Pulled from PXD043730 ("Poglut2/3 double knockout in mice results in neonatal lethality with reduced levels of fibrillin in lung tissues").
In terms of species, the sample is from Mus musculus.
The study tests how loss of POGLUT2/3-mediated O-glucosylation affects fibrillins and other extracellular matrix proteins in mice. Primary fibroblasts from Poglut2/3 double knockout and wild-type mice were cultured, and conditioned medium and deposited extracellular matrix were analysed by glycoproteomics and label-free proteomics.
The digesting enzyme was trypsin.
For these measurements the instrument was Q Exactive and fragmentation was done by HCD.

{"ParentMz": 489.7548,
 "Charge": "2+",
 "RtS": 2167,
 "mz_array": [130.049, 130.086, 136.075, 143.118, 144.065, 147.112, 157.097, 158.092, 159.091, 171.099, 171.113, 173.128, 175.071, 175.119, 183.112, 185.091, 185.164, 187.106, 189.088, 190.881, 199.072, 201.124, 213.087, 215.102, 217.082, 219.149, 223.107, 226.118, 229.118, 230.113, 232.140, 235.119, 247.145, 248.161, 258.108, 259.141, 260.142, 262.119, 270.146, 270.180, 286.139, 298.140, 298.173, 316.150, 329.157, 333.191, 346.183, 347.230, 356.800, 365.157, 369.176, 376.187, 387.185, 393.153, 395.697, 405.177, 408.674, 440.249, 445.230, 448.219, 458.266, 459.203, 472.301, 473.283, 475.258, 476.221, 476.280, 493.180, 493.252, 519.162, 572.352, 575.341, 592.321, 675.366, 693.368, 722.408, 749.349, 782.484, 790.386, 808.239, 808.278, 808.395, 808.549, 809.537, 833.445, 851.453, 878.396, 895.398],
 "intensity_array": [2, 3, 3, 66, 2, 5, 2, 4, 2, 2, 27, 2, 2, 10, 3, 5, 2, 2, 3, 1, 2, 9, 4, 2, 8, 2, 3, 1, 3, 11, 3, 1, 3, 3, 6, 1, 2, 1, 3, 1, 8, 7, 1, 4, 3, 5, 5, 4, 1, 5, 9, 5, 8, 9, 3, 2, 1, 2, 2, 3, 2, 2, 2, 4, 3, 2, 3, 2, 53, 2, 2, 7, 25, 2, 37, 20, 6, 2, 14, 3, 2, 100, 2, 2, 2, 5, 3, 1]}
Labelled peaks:
ion	m/z
y1	175.119
y2	232.140
y3	346.183
y4	493.252
y5	592.321
y6	693.368
y7	808.395
b2	171.113
b3	286.139
b4	387.185
y1-NH3	158.092
y3-NH3	329.157
y4-NH3	476.221
y7-H2O	790.386
y7-H2O++	395.697
y8-H2O++	445.230
b4-H2O	369.176
a2	143.118
TV-CO internal	173.128
TV-H2O internal	183.112
VD-CO internal	187.106
DT-CO internal	189.088
DT-H2O internal	199.072
TV internal	201.124
VD internal	215.102
DT internal	217.082
VF-CO internal	219.149
VF internal	247.145
FN internal	262.119
VDT-H2O internal	298.140
VDT internal	316.150
Candidates:
#1 AVDTVFNGR, 0.99
Chemical formula: C42H67N13O14 | Monoisotopic mass: 977.4930 Da | Error: +2.0 ppm | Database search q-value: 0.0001 | From protein: EMILIN-1 (Emilin1, Q99K41) | Residues: 215-223 | Neutral mass: 977.495 Da